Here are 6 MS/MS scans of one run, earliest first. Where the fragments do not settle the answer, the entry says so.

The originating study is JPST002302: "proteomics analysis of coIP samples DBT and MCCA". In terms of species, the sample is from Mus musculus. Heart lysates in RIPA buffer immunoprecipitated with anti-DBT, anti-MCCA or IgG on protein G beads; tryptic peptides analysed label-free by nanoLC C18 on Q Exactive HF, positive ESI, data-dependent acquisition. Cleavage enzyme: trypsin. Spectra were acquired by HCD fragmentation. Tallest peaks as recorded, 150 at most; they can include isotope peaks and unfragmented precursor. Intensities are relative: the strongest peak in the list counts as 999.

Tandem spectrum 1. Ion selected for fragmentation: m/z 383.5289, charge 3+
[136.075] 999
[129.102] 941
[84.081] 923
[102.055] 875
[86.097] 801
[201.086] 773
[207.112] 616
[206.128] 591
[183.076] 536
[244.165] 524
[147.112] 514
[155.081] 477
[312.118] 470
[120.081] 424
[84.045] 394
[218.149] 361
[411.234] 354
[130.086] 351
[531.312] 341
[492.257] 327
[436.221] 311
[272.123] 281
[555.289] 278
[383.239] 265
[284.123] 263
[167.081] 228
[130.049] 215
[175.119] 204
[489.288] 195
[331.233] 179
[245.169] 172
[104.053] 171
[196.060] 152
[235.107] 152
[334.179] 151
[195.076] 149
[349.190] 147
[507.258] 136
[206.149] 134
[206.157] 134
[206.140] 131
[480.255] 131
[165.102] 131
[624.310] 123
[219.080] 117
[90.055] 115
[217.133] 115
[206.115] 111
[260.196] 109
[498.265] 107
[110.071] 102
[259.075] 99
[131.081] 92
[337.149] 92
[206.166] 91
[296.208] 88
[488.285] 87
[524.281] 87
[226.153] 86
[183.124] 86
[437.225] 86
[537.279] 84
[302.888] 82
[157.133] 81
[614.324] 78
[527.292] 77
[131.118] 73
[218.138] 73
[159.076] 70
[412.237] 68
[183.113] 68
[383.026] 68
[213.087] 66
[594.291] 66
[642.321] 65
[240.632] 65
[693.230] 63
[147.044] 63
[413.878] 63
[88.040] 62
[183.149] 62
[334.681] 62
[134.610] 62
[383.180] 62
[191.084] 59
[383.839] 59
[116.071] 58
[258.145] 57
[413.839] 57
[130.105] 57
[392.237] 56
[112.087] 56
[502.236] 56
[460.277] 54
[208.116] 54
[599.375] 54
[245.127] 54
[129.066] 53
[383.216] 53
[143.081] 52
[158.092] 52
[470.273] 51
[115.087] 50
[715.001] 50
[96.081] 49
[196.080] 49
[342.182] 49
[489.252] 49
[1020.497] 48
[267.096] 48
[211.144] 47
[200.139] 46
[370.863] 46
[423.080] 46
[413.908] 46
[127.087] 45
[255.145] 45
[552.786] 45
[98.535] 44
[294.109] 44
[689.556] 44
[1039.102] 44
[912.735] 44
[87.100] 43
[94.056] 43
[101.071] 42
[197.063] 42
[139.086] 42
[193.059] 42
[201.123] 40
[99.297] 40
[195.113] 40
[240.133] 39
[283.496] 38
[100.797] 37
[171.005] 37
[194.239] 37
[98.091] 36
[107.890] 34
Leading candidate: (+26)-RLDSGSASMAK
Certainty: 85%
Lower-ranked matches: other (15%)
Calculated mass: 1147.5656 Da
Error: -0.6 ppm
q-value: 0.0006
Assignments: y1 (147.112) | y2 (218.149) | y3 (349.190) | y4 (436.221) | y5 (507.258) | y6 (594.291) | b1 (183.124) | b2 (296.208) | b3 (411.234) | b4 (498.265) | b5 (555.289) | b6 (642.321) | y1-18 (129.102) | y1-17 (130.086) | y2-18 (200.139) | y2-17 (201.123) | y5-18 (489.252) | y5-18^2 (245.127) | b4-18 (480.255) | b4-18^2 (240.632) | b5-18 (537.279) | b6-18 (624.310) | a4 (470.273) | a5 (527.292) | a6 (614.324) | imm. K-17 (84.081) | imm. L/I (86.097) | imm. D (88.040) | imm. M (104.053) | imm. R-17 (112.087) | imm. L/I isotope (87.100) | y1-18 isotope (130.105) | b3 isotope (412.237) | y4 isotope (437.225)

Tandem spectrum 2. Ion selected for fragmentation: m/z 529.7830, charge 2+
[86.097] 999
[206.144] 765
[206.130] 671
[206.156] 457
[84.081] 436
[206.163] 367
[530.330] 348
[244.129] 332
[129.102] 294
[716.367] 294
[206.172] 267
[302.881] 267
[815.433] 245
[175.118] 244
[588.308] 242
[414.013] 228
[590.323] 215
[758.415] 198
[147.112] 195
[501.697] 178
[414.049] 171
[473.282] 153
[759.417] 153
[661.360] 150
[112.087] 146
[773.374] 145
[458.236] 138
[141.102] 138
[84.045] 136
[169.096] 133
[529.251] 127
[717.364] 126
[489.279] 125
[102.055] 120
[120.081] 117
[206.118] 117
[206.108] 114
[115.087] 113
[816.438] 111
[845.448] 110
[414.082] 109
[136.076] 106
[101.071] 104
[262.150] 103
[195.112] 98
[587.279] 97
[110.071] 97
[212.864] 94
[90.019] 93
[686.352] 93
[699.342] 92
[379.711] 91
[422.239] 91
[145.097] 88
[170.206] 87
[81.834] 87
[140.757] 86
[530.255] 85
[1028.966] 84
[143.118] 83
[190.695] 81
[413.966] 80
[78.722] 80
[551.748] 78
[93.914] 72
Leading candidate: SGVVQN(deam)IGQR
Certainty: 98%
Lower-ranked matches: none close
Formula: C43H75N15O16
Calculated mass: 1057.5516 Da
Error: -0.2 ppm
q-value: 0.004
Assignments: y1 (175.118) | y4 (473.282) | y5 (588.308) | y6 (716.367) | y7 (815.433) | b3 (244.129) | y6-17 (699.342) | imm. Q-17 (84.045) | imm. L/I (86.097) | imm. Q (101.071) | imm. R-17 (112.087) | y6 isotope (717.364) | y7 isotope (816.438)

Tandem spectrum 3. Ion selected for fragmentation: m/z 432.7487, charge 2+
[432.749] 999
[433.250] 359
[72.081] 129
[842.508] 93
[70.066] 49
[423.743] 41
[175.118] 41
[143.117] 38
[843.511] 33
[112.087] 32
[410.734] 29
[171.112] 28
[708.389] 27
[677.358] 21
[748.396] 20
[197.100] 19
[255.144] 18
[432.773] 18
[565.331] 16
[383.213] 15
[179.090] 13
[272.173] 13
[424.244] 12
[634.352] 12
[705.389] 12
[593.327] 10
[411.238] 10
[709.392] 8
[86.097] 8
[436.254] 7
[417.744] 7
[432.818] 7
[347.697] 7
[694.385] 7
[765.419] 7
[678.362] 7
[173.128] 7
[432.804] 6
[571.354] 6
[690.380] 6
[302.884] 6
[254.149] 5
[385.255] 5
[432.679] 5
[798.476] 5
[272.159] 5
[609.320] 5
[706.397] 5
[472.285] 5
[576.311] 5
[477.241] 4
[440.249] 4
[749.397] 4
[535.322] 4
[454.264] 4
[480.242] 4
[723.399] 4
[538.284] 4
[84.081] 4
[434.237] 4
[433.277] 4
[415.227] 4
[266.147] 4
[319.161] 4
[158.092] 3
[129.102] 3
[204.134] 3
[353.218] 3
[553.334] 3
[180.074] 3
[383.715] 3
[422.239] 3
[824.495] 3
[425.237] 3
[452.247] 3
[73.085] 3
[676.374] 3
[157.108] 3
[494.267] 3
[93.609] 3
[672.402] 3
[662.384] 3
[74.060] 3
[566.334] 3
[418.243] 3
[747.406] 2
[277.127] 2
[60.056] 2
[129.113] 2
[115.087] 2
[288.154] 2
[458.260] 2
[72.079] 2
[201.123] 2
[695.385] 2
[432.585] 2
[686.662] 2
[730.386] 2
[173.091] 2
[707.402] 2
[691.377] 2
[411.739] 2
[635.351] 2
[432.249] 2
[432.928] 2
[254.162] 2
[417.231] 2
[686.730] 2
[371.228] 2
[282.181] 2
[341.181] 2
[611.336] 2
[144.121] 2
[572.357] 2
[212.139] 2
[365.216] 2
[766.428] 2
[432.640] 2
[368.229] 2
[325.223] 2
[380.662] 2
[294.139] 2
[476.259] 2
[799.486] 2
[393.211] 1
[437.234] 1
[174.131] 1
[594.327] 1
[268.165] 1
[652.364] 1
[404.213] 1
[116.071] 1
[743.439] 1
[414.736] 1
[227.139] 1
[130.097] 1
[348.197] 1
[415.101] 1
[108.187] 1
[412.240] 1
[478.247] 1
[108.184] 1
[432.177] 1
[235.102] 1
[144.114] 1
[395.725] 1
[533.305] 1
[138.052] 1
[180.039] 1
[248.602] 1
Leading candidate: LKESLPR with a sodium ion in place of a proton (+21.982 Da) (unlocalised)
Certainty: 30%
Lower-ranked matches: other (70%)
Assignments: y1 (175.118) | y2 (272.173) | y3 (385.255) | y4 (472.285) | b3 (393.211) | b4 (480.242) | b5 (593.327) | b6 (690.380) | y1-18 (157.108) | y1-17 (158.092) | y2-18 (254.162) | y2-17 (255.144) | y3-17 (368.229) | a3 (365.216) | a4 (452.247) | a5 (565.331) | a6 (662.384) | precursor-18^2 (423.743) | precursor^2 (432.749) | imm. P (70.066) | imm. K-17 (84.081) | imm. L/I (86.097) | imm. R-17 (112.087) | imm. R (129.113) | precursor-18^2 isotope (424.244) | a5 isotope (566.334) | b5 isotope (594.327) | b6 isotope (691.377)

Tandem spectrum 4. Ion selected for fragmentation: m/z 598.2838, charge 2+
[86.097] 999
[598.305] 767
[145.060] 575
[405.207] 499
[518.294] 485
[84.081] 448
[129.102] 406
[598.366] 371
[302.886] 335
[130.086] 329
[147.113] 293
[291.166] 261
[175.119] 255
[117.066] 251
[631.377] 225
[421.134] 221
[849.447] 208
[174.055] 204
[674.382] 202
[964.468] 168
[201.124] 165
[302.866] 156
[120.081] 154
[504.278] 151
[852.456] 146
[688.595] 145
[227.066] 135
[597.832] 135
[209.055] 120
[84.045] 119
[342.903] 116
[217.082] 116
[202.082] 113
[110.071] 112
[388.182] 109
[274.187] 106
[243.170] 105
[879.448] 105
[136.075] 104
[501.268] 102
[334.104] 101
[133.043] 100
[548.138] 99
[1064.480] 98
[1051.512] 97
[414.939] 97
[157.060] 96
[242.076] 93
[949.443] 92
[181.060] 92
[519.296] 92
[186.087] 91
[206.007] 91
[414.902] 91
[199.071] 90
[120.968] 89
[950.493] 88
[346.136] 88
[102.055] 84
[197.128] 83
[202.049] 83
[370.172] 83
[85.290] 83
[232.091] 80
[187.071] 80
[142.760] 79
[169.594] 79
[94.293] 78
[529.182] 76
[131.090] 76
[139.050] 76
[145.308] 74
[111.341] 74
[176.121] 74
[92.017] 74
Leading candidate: SGSDW(diox)ILNGSK
Certainty: 90%
Lower-ranked matches: none close
Formula: C50H78N14O20
Calculated mass: 1194.5517 Da
Error: +1.1 ppm
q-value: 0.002
Assignments: y1 (147.113) | y3 (291.166) | y4 (405.207) | y5 (518.294) | y6 (631.377) | y7 (849.447) | y8 (964.468) | y9 (1051.512) | b2 (145.060) | b3 (232.091) | y1-18 (129.102) | y1-17 (130.086) | y4-17 (388.182) | y5-17 (501.268) | a2 (117.066) | internal DW(diox) (334.104) | internal SDW(diox) (421.134) | imm. K-17 (84.081) | imm. L/I (86.097) | y1-17 isotope (131.090) | y5 isotope (519.296)

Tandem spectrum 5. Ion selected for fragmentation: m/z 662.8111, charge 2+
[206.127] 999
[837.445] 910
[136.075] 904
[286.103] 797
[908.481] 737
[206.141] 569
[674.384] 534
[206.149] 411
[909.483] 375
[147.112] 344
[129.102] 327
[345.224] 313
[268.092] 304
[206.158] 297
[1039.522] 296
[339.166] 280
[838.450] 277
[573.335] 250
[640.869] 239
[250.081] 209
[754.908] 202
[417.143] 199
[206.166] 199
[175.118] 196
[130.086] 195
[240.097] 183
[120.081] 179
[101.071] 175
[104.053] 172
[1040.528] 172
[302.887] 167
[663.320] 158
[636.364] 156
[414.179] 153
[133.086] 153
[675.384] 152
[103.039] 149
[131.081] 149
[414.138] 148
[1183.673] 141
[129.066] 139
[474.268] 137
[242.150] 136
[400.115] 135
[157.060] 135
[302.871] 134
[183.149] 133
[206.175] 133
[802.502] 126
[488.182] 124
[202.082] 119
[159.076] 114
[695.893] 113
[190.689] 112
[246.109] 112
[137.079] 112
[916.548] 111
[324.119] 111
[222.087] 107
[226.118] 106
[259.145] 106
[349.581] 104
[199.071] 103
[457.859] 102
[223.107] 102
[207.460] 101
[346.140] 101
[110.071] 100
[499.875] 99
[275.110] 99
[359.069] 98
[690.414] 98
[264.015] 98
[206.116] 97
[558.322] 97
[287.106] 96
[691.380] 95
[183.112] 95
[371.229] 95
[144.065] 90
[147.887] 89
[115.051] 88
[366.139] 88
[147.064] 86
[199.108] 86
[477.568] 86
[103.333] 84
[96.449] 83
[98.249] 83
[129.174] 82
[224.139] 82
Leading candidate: (ac)-ENMAYTVEGIR
Certainty: 90%
Lower-ranked matches: none close
Formula: C56H89N15O20S
Calculated mass: 1323.6129 Da
Error: -4.0 ppm
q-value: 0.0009
Assignments: y1 (175.118) | y3 (345.224) | y4 (474.268) | y5 (573.335) | y6 (674.384) | y7 (837.445) | y8 (908.481) | y9 (1039.522) | b2 (286.103) | b3 (417.143) | b4 (488.182) | b2-18 (268.092) | b3-17 (400.115) | a1 (144.065) | imm. M (104.053) | imm. Y (136.075) | imm. Y isotope (137.079) | b2 isotope (287.106) | y6 isotope (675.384) | y7 isotope (838.450) | y8 isotope (909.483) | y9 isotope (1040.528)

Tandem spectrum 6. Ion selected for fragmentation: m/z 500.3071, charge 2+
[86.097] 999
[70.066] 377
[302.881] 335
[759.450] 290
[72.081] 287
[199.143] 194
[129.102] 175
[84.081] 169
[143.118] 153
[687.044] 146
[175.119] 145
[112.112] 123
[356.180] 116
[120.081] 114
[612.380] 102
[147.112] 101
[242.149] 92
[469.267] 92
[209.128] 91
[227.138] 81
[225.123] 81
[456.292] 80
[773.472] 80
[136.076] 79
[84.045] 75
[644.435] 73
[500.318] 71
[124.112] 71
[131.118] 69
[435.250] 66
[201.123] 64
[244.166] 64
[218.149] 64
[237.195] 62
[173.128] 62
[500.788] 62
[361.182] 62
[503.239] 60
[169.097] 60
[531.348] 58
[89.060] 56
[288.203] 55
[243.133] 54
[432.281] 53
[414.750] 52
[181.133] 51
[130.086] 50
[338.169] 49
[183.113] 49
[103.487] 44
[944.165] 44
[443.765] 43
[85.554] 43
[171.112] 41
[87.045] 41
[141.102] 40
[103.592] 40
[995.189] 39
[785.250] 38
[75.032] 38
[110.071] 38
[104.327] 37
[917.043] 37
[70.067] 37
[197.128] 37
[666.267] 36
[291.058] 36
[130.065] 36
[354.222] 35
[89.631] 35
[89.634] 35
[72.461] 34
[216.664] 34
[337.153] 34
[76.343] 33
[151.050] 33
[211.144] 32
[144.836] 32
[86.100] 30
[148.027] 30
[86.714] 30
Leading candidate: (+26)-LSEIVTLAK
Certainty: 85%
Lower-ranked matches: other (15%)
Calculated mass: 998.6012 Da
Error: -1.5 ppm
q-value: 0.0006
Assignments: y1 (147.112) | y2 (218.149) | y4 (432.281) | y5 (531.348) | y6 (644.435) | y7 (773.472) | b2 (227.138) | b3 (356.180) | b4 (469.267) | y1-18 (129.102) | y1-17 (130.086) | y2-17 (201.123) | b2-18 (209.128) | b3-18 (338.169) | a1 (112.112) | a2 (199.143) | imm. V (72.081) | imm. E-18 (84.045) | imm. K-17 (84.081) | imm. L/I (86.097)